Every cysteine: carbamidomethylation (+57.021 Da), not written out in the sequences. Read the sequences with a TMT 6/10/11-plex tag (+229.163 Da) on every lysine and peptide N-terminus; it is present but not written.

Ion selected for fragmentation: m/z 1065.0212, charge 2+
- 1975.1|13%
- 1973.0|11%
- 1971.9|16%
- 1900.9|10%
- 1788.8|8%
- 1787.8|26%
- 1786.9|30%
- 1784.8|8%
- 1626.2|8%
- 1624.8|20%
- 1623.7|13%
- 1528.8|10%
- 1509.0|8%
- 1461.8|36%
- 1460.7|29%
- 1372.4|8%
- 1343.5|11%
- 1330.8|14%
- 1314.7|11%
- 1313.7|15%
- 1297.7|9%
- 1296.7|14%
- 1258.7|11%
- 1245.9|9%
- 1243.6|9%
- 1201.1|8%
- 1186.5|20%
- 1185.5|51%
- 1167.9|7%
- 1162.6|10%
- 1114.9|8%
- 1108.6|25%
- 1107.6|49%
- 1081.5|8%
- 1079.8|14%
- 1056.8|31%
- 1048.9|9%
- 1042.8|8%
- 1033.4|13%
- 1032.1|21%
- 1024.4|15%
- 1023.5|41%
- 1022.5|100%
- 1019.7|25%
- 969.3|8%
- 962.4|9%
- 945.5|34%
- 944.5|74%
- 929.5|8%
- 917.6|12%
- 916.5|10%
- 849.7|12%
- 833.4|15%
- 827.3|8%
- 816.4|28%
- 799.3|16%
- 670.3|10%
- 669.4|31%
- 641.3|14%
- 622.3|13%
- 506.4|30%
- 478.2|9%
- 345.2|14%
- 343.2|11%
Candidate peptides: {"LYYFQYPCYQEGLR": 0.99}
Chemical formula: C98[13C]4H142N21[15N]O26S | Precursor mass error: -0.6 ppm | Matched intensity: 57% | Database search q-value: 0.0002 | Source protein: DNA dC->dU-editing enzyme APOBEC-3C (APOBEC3C, Q9NRW3) | Observed mass: 2128.028 Da
Assignments: 343.2: b1, 345.2: y3, 506.4: b2, 641.3: a3, 669.4: b3, 670.3: b3 iso1, 816.4: b4, 916.5: a5, 944.5: b5, 945.5: b5 iso1, 1022.5: y8, 1023.5: y8 iso1, 1107.6: b6, 1108.6: b6 iso1, 1185.5: y9, 1186.5: y9 iso1, 1313.7: y10, 1314.7: y10 iso1, 1460.7: y11, 1623.7: y12, 1784.8: b11, 1786.9: y13, 1787.8: y13 iso1

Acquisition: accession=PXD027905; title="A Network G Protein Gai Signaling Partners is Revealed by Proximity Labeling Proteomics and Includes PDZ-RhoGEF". The analysed material came from Homo sapiens. Digest: trypsin. Mass spectrometer: Orbitrap Fusion. Fragmentation method: CID. Expect fragment mass errors of up to 0.5 m/z.